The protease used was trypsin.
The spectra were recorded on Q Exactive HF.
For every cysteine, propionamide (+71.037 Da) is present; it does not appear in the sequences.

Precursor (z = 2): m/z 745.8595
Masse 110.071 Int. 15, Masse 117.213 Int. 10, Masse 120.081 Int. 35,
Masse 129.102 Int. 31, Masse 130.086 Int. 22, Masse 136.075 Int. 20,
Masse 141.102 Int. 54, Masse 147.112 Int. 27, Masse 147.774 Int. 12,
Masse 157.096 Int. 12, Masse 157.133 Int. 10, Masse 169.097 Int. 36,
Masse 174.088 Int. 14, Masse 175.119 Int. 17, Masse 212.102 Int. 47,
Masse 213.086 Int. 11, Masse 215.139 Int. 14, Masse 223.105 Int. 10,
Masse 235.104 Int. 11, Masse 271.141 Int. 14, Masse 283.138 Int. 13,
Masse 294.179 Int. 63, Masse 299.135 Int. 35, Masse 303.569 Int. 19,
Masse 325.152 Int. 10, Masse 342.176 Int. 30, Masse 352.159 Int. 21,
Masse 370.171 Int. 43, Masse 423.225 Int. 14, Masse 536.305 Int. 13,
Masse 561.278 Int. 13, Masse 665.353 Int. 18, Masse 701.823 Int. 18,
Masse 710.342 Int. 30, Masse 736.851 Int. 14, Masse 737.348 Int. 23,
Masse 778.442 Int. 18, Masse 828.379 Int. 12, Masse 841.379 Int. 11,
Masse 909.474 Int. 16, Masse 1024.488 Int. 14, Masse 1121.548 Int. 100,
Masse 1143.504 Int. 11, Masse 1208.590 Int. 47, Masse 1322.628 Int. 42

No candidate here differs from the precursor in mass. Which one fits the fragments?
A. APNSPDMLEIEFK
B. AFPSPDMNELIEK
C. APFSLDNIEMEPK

It's A: APNSPDMLEIEFK. In terms of matched b and y ions, the counts are 16 for A, 2 for B and 4 for C.

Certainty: fairly high, 90%
Annotated peaks: 120.081 [F immonium], 129.102 [y1-H2O], 130.086 [y1-NH3], 141.102 [a2], 147.112 [y1], 169.097 [b2], 212.102 [internal-PN], 213.086 [internal-PD], 283.138 [b3], 294.179 [y2], 299.135 [internal-PNS], 342.176 [a4], 352.159 [b4-H2O], 370.171 [b4], 423.225 [y3], 536.305 [y4], 561.278 [y9 2+], 665.353 [y5], 701.823 [y12-NH3 2+], 710.342 [y12 2+], 736.851 [precursor-H2O 2+], 737.348 [precursor-NH3 2+], 778.442 [y6], 909.474 [y7], 1024.488 [y8], 1121.548 [y9], 1208.590 [y10], 1322.628 [y11]